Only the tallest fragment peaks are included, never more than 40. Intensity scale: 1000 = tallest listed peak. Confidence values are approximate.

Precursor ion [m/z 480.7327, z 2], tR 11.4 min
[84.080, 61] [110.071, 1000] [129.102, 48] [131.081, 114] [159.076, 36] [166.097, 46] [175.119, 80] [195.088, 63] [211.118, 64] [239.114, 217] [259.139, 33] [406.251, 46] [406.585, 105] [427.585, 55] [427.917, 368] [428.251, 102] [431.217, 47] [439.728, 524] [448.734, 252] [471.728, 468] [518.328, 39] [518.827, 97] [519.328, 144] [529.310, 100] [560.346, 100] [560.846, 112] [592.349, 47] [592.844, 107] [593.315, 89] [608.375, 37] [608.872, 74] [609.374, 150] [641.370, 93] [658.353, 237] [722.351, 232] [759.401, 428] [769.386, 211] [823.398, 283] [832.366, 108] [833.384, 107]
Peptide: HTEGIM[Oxidation]TR (prob. 0.99)
Calculated mass: 959.4495 Da
Matched intensity: 53%
Bonds covered: 4 of 7
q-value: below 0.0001
Source protein: Serine aminopeptidase S33 domain-containing protein (TGME49_286580, S8F5C0)
Position in protein: 321-328
Organism: Toxoplasma gondii
Residues the ladder does not order: G4-T7
Peak labels: 110.07 = immonium H; 471.73 = precursor-H2O++; 759.40 = y7-CH4SO; 823.40 = y7; 448.73 = precursor-CH4SO++; 658.35 = y6-CH4SO; 722.35 = y6; 239.11 = b2; 529.31 = y5-CH4SO; 593.32 = y5; 175.12 = y1; 211.12 = a2; 259.14 = y2-NH3

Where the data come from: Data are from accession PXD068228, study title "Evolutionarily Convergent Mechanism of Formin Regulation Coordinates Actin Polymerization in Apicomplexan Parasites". The sample under study is from Toxoplasma gondii ME49. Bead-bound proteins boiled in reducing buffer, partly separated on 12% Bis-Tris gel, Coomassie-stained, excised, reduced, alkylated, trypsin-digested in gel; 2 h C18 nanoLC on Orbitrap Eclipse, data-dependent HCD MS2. Sample details: strain: ME49; extract: in-gel tryptic digest. The digesting enzyme was trypsin. Measurements were performed with Orbitrap Eclipse as the instrument.